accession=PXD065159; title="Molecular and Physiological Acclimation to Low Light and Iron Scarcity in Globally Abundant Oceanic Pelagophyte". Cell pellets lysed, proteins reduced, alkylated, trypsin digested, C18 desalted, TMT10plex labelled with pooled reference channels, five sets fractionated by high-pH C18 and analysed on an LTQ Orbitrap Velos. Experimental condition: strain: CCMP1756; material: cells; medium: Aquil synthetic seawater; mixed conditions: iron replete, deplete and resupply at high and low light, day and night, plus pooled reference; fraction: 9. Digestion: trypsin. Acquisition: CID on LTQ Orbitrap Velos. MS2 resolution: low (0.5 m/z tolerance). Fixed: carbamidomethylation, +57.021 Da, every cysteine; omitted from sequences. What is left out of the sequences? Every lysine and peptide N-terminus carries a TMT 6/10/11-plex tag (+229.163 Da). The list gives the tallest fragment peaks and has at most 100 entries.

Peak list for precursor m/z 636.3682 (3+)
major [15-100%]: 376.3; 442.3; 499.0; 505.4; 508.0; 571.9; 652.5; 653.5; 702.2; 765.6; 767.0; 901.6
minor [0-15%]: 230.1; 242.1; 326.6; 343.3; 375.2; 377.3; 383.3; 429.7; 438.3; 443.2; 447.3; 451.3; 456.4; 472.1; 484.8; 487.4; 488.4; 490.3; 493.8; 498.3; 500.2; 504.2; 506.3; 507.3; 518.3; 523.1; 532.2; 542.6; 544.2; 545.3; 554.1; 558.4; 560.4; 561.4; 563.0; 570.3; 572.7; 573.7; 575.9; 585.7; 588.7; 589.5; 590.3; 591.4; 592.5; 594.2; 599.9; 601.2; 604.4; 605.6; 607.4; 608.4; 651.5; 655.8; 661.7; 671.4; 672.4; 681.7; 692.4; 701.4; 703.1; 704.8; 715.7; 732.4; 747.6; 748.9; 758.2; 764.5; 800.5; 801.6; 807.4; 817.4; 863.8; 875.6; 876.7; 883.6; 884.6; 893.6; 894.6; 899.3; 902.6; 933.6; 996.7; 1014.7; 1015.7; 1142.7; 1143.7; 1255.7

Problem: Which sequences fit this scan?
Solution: QAELETIQLFEK, probability 99%

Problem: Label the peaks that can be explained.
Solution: 376.3 [y1] | 377.3 [y1 iso1] | 442.3 [b6-H2O 2+] | 447.3 [y5 2+] | 451.3 [b6 2+] | 487.4 [y2-H2O] | 499.0 [b7-H2O 2+] | 505.4 [y2] | 506.3 [y2 iso1] | 508.0 [b7 2+] | 558.4 [b3] | 563.0 [b8-H2O 2+] | 571.9 [b8 2+] | 652.5 [y3] | 671.4 [b4] | 672.4 [b4 iso1] | 702.2 [b10 2+] | 747.6 [y4-H2O] | 765.6 [y4] | 800.5 [b5] | 801.6 [b5 iso1] | 883.6 [b6-H2O] | 893.6 [y5] | 894.6 [y5 iso1] | 901.6 [b6] | 902.6 [b6 iso1] | 996.7 [b7-H2O] | 1014.7 [b7] | 1015.7 [b7 iso1] | 1142.7 [b8] | 1143.7 [b8 iso1]

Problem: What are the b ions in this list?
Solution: b3, b4, b5, b6, b7, b8 and b10.